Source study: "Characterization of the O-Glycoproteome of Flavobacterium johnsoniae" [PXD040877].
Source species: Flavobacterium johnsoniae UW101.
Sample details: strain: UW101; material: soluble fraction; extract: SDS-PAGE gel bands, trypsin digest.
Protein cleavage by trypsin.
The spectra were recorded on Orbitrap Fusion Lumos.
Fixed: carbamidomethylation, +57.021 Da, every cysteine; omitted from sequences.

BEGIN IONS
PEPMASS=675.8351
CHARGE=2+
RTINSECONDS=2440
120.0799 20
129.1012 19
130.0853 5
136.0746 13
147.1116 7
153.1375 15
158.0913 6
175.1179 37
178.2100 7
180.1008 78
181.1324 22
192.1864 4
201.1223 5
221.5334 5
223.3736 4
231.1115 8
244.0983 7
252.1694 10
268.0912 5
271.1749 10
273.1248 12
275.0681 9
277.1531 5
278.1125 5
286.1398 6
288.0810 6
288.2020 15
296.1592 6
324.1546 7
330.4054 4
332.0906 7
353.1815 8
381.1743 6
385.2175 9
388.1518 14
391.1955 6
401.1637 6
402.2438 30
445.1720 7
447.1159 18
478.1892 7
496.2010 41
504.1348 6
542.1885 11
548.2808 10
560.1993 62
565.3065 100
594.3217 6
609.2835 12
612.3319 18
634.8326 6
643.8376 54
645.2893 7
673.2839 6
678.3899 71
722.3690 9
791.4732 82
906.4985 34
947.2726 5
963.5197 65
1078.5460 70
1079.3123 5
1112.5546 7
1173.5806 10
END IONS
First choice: [+27.9949]-LMDGDLIYNLR
Confidence in the match: 0.90
Also possible: none
PTMs: formylation on the N-terminus; Molecular formula: C59H95N15O19S; Theoretical neutral mass: 1349.6649 Da; Mass error: -6.9 ppm; Explained intensity: 60%; Backbone bonds with an ion: 9 of 10; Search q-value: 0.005; Species: Flavobacterium johnsoniae; Precursor neutral mass: 1349.656 Da; Order not shown by the fragments: L1-M2
Explained peaks: 136.0746 imm(Y); 158.0913 y1-NH3; 175.1179 y1; 271.1749 y2-NH3; 273.1248 b2; 277.1531 int IY; 278.1125 int YN; 286.1398 int GDL; 288.0810 int DGD; 288.2020 y2; 385.2175 y3-NH3; 388.1518 b3; 391.1955 int IYN; 401.1637 int DGDL; 402.2438 y3; 445.1720 b4; 542.1885 b5-H2O; 548.2808 y4-NH3; 560.1993 b5; 565.3065 y4; 645.2893 a6; 673.2839 b6; 678.3899 y5; 791.4732 y6; 906.4985 y7; 963.5197 y8; 1078.5460 y9